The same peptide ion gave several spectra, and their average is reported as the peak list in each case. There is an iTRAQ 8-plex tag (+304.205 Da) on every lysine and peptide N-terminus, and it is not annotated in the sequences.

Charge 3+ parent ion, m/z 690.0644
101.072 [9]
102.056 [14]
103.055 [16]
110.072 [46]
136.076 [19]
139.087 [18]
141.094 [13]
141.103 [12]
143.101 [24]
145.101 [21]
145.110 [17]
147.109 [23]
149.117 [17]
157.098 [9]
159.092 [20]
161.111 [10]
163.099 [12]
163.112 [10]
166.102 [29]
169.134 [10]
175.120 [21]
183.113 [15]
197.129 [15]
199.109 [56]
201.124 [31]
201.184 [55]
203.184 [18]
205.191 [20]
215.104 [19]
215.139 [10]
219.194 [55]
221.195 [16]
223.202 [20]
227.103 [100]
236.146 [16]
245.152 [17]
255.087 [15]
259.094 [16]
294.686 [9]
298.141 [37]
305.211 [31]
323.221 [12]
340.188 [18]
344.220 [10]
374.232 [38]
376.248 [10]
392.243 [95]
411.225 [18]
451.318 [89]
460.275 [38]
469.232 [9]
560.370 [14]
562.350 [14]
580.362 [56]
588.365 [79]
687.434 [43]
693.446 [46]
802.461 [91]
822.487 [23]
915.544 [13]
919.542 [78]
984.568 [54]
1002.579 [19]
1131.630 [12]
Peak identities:
imm. E 102.06
int PV-CO 169.13
int IS-H2O 183.11
int PV 197.13
int PE-CO 199.11
int IS 201.12
int VD 215.10
int PE 227.10
cleaved tag 305.21
int PEI 340.19
b1 392.24
int PVVD 411.23
y1 451.32
y5²⁺ 460.28
int PEIE 469.23
a3 560.37
y2-H2O 562.35
y2 580.36
b3 588.37
b4 687.43
y3 693.45
b5 802.46
y4 822.49
b6 915.54
y5 919.54
b7-H2O 984.57
b7 1002.58
b8-H2O 1131.63
Interpretation: SPVVDISFPEIEK - secure, 99%
Mods: only the fixed ones | Theoretical neutral mass: 2067.1713 Da | Intensity explained: 60% | Protein: tRNA-2-methylthio-N(6)-dimethylallyladenosine synthase (miaB, P0AEI1) | Order taken from the database: P2-V3

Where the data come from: The sample comes from Escherichia coli. The peptide ions were fragmented by HCD.